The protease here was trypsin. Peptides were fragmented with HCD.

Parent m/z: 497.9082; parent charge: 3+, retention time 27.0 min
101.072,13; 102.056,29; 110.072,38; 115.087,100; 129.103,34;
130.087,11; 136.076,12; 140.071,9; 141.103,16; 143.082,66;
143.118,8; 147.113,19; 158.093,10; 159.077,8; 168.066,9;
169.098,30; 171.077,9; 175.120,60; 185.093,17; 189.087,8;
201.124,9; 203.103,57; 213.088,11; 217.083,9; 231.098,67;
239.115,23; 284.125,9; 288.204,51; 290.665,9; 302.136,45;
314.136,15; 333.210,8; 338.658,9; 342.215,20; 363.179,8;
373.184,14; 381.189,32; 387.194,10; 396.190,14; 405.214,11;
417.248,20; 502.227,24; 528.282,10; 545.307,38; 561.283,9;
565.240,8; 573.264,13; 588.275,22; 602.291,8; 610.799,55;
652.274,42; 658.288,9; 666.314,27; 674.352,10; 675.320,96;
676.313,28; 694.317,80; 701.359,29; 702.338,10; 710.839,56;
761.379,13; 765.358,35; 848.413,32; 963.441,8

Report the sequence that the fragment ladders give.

The neutral mass calculated from the precursor m/z 497.9082 and charge 3+ is 1490.703 Da.

y series, C-terminal end first, starting from the mass of water plus a proton (19.018):
y1 175.120: +156.102 = R
y2 288.204: +113.084 = L/I
y3 417.248: +129.044 = E
y4 545.307: +128.059 = Q
y5 674.352: +129.045 = E
y6 761.379: +87.027 = S
y7 848.413: +87.034 = S
y8 963.441: +115.028 = a gap consistent with D
Last y ion to whole peptide (MH+): 528.27 = a gap, not read here

Partial sequence: <gap 528.27><gap 115.028>SSEQELR. Read L as L or I.

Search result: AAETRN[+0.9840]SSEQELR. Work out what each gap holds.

- AAETR: calculated 528.266, observed 528.27
- N[+0.9840]: calculated 115.027, observed 115.028
Total: 1490.696 Da calculated, 1490.703 Da from the precursor.

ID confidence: confident, 99%
Assignments: 101.072 immonium Q, 102.056 immonium E, 115.087 a2, 143.082 b2, 158.093 y1-NH3, 175.120 y1, 189.087 internal-SE-CO, 203.103 internal-ET-CO, 213.088 internal-ET-H2O, 217.083 internal-SE, 231.098 internal-ET, 284.125 internal-AET-H2O, 288.204 y2, 302.136 internal-AET, 373.184 internal-TRN[+0.9840], 417.248 y3, 502.227 internal-ETRN[+0.9840], 528.282 y4-NH3, 545.307 y4, 602.291 y10-NH3(2+), 610.799 y10(2+), 666.314 y11-H2O(2+), 674.352 y5, 675.320 y11(2+), 710.839 y12(2+), 761.379 y6, 848.413 y7, 963.441 y8